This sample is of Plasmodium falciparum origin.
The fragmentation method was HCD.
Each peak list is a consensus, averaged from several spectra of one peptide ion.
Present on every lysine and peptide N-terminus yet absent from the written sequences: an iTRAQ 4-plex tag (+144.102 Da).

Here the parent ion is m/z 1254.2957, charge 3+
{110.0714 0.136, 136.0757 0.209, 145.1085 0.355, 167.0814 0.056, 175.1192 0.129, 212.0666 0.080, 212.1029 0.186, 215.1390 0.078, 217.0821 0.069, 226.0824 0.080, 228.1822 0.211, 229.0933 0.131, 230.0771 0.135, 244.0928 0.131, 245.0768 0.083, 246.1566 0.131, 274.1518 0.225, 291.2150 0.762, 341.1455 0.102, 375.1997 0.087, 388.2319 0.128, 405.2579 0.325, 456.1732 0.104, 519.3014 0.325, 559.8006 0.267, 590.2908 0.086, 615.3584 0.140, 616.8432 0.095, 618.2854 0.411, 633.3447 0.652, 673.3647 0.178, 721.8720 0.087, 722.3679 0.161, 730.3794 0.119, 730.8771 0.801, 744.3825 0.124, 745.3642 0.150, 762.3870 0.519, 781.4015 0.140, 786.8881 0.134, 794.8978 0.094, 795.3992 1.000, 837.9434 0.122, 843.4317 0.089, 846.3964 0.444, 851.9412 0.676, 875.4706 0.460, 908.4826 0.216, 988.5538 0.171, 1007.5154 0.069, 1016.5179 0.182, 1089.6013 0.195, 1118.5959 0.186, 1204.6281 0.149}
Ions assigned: 145.1085: tag ion | 212.1029: internal-PN | 215.1390: internal-LT | 217.0821: internal-TD | 226.0824: internal-NE-H2O | 229.0933: internal-NN | 230.0771: internal-ND | 244.0928: internal-NE | 245.0768: internal-DE | 246.1566: a1 | 274.1518: b1 | 291.2150: y1 | 341.1455: internal-PNE | 375.1997: b2 | 388.2319: y2-NH3 | 405.2579: y2 | 456.1732: internal-PNED | 519.3014: y3 | 559.8006: b7 2+ | 590.2908: a4 | 615.3584: internal-DKIN | 618.2854: b4 | 633.3447: y4 | 673.3647: b9 2+ | 721.8720: b10-H2O 2+ | 722.3679: b10-NH3 2+ | 730.8771: b10 2+ | 744.3825: y5-H2O | 745.3642: y5-NH3 | 762.3870: y5 | 786.8881: b11-NH3 2+ | 795.3992: b11 2+ | 843.4317: b12-NH3 2+ | 846.3964: b6 | 851.9412: b12 2+ | 875.4706: y6 | 908.4826: b13 2+ | 988.5538: y7 | 1007.5154: b15-H2O 2+ | 1016.5179: b15 2+ | 1089.6013: y8 | 1118.5959: b7 | 1204.6281: y9
Peptide call: ETNELDKINDELLTDQGPNEDTLLENNNK
Reliability: 0.99
Competing matches: none close
PTMs: only the fixed ones | Explained intensity: 89% | Bond coverage: 20 of 28